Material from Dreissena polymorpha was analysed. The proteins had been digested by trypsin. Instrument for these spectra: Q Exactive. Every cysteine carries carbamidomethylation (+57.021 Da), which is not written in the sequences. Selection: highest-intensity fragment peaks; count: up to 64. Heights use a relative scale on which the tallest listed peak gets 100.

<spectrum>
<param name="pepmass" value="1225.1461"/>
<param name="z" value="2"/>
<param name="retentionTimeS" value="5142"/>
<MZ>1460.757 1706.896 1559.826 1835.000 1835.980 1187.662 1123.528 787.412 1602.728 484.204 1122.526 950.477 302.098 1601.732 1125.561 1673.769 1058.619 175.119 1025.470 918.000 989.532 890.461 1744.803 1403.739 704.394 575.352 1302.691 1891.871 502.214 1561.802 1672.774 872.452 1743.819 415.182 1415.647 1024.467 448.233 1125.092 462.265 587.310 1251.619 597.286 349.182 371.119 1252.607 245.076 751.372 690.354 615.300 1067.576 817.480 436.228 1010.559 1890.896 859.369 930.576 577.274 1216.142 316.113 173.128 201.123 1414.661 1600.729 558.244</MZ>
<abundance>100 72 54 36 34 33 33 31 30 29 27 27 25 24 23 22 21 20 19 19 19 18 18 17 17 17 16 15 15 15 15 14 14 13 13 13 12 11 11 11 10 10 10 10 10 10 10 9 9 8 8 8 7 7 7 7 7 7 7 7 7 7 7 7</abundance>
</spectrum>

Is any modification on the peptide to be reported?
Yes. To be listed: deamidation on N3.

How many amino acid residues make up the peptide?
23 amino acid residues.

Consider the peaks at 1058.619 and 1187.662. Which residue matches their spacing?
The separation is 129.043, consistent with glutamate (E) at residue mass 129.043.

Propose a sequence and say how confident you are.
SIN(+0.98)DAIKFVGTDEGALIEILSSR
Confidence in the match: very high, 98%

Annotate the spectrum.
y1+ (175.119), y3+ (349.182), y4+ (462.265), y5+ (575.352), y6+ (704.394), y7+ (817.480), y10+ (1058.619), y11+ (1187.662), y12+ (1302.691), y13+ (1403.739), y14+ (1460.757), y15+ (1559.826), y16+ (1706.896), y17+ (1835.000), y17++ (918.000), y20++ (1067.576), y21++ (1125.092), b2+ (201.123), b5+ (502.214), b6+ (615.300), b8+ (890.461), b9+ (989.532), b5-H2O+ (484.204), b6-H2O+ (597.286), b8-H2O+ (872.452), a2+ (173.128), precursor-H2O++ (1216.142), internal DE (245.076), internal N(+0.98)DA (302.098), internal IN(+0.98)DA (415.182)

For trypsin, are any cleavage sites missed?
1: after K7.

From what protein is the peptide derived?
Annexin (DPMN_098065, A0A9D4R6A9), residues 104 to 126; number of other genes with the same peptide: 1.

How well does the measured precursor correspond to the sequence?
Calculation gives m/z 1225.1447, hence an error of +1.2 ppm.